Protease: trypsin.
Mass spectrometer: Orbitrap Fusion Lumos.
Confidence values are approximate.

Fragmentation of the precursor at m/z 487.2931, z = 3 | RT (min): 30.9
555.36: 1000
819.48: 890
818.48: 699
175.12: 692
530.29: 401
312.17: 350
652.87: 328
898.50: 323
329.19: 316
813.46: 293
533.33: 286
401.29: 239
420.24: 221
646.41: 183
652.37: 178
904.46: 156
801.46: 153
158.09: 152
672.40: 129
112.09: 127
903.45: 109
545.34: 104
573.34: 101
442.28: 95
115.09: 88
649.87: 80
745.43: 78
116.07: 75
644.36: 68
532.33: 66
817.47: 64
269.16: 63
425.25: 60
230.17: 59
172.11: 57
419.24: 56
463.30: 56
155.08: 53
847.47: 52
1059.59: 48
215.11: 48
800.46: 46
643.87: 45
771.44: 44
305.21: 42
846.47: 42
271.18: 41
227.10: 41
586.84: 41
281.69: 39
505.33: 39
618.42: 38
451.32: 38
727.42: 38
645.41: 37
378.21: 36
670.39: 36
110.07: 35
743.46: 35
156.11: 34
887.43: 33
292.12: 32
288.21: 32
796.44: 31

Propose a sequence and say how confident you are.
* (tmtpro)-TRPEVGDLLR: secure

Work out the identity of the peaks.
mz,ion
112.09,R-NH3 immonium
158.09,y(1)-NH3
175.12,y(1)
271.18,y(2)-NH3
281.69,b(2)++
288.21,y(2)
305.21,tag ion
401.29,y(3)
530.29,b(7)++
545.34,b(2)-NH3
573.34,y(5)
586.84,b(8)++
672.40,y(6)
771.44,b(4)-NH3
801.46,y(7)
898.50,y(8)
1059.59,b(7)

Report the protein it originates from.
Chaperone Ric-8A (Ric8a, Q3TIR3), residues 364 to 373.

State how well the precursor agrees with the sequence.
The calculated value is m/z 487.2899, and the resulting error is +6.5 ppm.

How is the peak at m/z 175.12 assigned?
You are looking at y(1) at m/z 175.12, which corresponds to the last residue (R), charge 1+.

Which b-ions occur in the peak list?
b2, b7 and b8.